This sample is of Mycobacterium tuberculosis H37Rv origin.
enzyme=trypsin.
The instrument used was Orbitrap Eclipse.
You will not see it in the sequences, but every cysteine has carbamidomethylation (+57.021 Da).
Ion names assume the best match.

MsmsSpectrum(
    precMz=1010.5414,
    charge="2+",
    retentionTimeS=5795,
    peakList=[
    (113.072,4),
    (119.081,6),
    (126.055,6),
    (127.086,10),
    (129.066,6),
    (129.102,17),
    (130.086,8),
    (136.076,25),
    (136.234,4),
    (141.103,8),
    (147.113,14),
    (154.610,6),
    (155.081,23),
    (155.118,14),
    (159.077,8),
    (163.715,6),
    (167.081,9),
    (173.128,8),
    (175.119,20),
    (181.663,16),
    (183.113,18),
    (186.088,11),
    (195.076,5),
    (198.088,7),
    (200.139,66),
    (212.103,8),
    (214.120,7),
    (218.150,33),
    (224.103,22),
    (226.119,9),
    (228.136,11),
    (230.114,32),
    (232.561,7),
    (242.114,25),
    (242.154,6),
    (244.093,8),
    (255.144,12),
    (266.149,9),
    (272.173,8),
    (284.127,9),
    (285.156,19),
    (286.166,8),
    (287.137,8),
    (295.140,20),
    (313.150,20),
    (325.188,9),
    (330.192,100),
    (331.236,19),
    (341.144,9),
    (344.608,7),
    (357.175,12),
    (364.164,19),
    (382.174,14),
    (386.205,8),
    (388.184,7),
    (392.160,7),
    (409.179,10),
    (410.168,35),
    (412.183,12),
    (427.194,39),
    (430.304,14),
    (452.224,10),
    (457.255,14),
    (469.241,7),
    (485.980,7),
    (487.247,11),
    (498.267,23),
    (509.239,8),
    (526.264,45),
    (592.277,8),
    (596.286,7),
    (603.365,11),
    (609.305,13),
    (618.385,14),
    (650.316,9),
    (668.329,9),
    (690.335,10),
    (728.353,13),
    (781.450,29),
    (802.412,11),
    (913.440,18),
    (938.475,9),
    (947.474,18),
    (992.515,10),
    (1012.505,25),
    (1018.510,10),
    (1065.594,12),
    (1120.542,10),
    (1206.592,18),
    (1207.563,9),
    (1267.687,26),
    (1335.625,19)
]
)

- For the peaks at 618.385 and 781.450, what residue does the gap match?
  Spacing 163.065 -> tyrosine (Y), residue mass 163.063.

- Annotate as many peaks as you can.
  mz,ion
129.102,y1-H2O
130.086,y1-NH3
136.076,immonium Y
147.113,y1
200.139,a2
218.150,y2
224.103,int(PGS-H2O)
228.136,b2
242.114,int(PGS)
285.156,int(ANV)
287.137,int(TGQ)
313.150,int(PGSA)
325.188,b3
331.236,y3
386.205,int(ANVT)
388.184,int(TTGQ)
427.194,int(PGSAN)
430.304,y4
469.241,b5
526.264,int(PGSANV)
618.385,y6
781.450,y7
938.475,b10-NH3
1012.505,b11
1065.594,y10
1267.687,y12

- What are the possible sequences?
  1) NLPGSANVTTGQVYSTVIAK: 99%